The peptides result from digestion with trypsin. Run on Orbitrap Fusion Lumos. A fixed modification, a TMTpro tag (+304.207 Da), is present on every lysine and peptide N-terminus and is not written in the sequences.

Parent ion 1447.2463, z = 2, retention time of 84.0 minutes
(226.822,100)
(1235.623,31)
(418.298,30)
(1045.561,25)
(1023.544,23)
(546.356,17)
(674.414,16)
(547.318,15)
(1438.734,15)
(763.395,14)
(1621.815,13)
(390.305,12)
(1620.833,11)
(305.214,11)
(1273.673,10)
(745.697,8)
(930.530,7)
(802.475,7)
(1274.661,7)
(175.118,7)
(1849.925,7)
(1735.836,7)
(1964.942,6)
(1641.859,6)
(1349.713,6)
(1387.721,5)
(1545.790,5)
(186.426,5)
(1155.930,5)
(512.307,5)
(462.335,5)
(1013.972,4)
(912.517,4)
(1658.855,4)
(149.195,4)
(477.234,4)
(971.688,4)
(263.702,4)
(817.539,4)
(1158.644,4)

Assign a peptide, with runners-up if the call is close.
IQQQQDIDNGTLPDFISETASIR
P(correct): 0.99
Runners-up: nothing close

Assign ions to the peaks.
175.118 y1; 547.318 y5; 763.395 y7; 1023.544 y9; 1235.623 y11; 1620.833 y15; 1735.836 y16; 418.298 b1; 546.356 b2; 674.414 b3; 802.475 b4; 930.530 b5; 1045.561 b6; 1158.644 b7; 1273.673 b8; 1387.721 b9; 1545.790 b11; 1658.855 b12; 912.517 b5-18; 1641.859 b12-17; 390.305 a1; 1438.734 prec-17^2; 477.234 FISE internal; 305.214 whole tag

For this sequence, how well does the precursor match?
The deviation from the calculated m/z of 1447.2468 is -0.3 ppm.

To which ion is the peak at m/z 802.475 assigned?
The peak at m/z 802.475 is assigned to b4, which represents the first 4 residues (IQQQ), charge 1+.

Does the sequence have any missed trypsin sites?
No, none.

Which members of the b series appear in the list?
b1, b2, b3, b4, b5, b6, b7, b8, b9, b11 and b12.